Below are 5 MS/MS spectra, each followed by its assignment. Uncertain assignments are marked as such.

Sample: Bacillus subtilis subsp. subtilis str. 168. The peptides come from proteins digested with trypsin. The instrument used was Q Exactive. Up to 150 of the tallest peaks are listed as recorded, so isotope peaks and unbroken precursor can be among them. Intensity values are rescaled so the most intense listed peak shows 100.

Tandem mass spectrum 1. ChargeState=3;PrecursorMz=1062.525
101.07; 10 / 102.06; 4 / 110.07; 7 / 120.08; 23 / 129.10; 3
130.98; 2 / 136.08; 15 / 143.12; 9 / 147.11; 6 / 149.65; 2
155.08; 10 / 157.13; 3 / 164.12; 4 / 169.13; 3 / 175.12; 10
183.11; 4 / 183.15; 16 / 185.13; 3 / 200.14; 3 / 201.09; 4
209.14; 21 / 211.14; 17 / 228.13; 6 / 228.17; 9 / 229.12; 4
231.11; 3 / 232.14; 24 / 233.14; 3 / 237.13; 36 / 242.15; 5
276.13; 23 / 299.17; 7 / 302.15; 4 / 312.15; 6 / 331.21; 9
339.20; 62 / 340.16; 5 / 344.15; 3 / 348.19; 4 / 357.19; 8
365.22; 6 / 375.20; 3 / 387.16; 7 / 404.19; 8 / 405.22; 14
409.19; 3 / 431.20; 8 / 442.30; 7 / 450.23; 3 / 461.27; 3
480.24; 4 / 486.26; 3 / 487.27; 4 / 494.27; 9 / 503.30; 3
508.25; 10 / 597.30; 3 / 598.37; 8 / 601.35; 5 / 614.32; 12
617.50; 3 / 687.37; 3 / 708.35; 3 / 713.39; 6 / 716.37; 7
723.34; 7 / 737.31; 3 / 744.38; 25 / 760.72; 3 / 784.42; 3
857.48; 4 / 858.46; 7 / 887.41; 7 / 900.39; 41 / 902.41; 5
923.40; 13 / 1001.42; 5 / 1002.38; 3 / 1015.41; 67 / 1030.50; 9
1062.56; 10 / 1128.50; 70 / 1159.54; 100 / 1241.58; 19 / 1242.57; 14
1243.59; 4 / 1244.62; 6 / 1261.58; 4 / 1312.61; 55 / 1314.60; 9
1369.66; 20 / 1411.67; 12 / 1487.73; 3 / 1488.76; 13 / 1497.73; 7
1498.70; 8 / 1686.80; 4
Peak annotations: -
ID: none found
Measured neutral mass: 3184.553 Da

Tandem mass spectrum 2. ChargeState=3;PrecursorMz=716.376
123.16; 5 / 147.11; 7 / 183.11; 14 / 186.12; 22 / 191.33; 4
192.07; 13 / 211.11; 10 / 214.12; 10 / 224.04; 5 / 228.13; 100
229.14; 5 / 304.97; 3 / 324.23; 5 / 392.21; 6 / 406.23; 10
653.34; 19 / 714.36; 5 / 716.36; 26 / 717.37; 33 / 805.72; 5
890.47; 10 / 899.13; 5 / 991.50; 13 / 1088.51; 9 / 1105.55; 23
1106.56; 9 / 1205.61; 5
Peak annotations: -
ID: not identified
Measured neutral mass: 2146.106 Da

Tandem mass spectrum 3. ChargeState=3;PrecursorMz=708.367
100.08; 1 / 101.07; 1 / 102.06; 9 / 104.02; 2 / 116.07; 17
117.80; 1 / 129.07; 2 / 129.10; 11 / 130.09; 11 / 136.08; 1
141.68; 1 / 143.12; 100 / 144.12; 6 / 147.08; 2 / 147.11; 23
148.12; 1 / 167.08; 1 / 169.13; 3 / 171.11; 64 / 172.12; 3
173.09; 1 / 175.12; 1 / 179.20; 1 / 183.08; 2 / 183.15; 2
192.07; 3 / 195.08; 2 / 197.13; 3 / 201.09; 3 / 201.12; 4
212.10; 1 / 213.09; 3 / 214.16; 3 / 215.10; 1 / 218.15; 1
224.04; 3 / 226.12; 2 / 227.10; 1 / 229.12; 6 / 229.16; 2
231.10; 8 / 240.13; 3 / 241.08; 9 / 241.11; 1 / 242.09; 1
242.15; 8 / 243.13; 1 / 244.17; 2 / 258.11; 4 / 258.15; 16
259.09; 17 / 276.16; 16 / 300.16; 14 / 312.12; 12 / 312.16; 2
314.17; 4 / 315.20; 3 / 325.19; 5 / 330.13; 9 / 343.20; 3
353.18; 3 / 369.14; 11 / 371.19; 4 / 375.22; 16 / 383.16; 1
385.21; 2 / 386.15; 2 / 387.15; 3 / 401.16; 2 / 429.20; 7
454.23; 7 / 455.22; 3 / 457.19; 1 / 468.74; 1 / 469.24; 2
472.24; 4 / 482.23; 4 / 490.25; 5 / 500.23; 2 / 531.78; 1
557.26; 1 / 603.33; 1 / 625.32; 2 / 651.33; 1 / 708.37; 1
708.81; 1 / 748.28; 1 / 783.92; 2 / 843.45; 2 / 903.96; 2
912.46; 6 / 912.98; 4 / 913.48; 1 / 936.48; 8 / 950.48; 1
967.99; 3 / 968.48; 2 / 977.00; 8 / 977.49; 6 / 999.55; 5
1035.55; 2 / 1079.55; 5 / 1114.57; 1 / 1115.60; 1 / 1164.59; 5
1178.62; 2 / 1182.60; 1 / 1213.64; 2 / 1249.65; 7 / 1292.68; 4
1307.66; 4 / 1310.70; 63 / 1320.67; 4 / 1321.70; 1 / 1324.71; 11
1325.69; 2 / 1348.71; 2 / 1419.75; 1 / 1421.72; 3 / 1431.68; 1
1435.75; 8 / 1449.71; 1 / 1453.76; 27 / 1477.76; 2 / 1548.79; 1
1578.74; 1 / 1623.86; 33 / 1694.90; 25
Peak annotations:
- 143.12: a2
- 171.11: b2
- 1310.70: y12
- 147.11: y1
- 116.07: y2-NH3²⁺
- 129.10: y1-H2O
- 130.09: y1-NH3
- 102.06: Imm-E
- 977.00: y18²⁺
- 144.12: a2 isotope
- 1292.68: y12-H2O
- 482.23: b5-NH3
- 172.12: b2 isotope
- 967.99: y18-H2O²⁺
- 968.48: y18-NH3²⁺
- 385.21: b4
- 1213.64: y11
- 136.08: Imm-Y
- 101.07: Imm-Q
- 148.12: y1 isotope
- 708.37: parent³⁺
ID: VAVDNQSVPEIVYVSTSSTK
Confidence in the match: 40%
Also possible: nothing close
Measured neutral mass: 2122.079 Da

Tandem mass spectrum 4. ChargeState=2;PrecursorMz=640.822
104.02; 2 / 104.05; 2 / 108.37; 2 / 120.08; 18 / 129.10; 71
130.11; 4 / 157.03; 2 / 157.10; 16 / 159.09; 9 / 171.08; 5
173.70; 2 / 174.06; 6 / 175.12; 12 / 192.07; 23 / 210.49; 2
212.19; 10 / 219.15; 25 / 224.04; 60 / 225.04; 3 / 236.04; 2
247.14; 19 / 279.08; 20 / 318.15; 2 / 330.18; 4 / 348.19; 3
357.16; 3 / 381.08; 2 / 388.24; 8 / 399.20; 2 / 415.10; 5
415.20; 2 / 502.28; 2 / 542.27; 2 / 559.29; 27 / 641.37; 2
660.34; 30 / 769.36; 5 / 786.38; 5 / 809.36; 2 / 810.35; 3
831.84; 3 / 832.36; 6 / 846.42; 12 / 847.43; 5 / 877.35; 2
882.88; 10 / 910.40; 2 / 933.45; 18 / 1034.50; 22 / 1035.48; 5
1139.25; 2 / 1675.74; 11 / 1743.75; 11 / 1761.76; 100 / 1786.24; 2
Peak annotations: -
ID: no peptide assigned
Measured neutral mass: 1279.629 Da

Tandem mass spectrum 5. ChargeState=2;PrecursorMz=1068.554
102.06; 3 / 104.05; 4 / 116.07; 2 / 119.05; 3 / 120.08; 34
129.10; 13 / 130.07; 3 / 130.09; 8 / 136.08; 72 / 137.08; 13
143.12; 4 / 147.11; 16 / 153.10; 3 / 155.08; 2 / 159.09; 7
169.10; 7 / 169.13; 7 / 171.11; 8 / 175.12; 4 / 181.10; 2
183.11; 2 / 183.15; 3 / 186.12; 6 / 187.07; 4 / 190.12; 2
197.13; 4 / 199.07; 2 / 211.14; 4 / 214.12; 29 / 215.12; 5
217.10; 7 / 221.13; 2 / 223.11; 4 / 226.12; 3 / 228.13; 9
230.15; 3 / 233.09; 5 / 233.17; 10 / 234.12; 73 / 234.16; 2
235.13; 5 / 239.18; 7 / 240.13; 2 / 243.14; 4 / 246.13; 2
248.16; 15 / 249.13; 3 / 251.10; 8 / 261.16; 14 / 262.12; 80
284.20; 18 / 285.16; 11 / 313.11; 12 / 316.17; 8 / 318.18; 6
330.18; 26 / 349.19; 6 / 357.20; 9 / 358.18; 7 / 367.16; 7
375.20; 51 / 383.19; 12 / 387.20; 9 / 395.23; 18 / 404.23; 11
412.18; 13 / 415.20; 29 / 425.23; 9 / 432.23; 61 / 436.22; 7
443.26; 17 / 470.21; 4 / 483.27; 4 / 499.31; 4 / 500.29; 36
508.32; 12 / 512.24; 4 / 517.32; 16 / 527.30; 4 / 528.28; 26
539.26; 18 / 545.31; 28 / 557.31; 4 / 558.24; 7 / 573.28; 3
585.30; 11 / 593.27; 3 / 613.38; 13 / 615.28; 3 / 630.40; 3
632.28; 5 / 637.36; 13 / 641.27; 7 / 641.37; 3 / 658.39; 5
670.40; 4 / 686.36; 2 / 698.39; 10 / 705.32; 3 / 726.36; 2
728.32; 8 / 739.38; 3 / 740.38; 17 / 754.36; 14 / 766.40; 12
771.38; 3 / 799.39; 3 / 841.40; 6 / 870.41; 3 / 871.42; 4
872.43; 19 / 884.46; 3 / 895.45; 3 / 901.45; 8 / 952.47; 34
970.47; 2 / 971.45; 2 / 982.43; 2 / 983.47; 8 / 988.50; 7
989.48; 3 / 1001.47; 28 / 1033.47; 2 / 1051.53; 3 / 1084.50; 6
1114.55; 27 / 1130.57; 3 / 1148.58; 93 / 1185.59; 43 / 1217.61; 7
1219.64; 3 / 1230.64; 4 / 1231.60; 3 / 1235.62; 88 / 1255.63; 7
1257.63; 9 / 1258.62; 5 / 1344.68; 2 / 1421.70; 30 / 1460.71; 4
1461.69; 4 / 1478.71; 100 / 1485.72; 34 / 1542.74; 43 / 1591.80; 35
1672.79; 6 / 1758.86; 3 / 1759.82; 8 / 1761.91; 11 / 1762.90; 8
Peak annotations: -
ID: no reliable match
Measured neutral mass: 2135.093 Da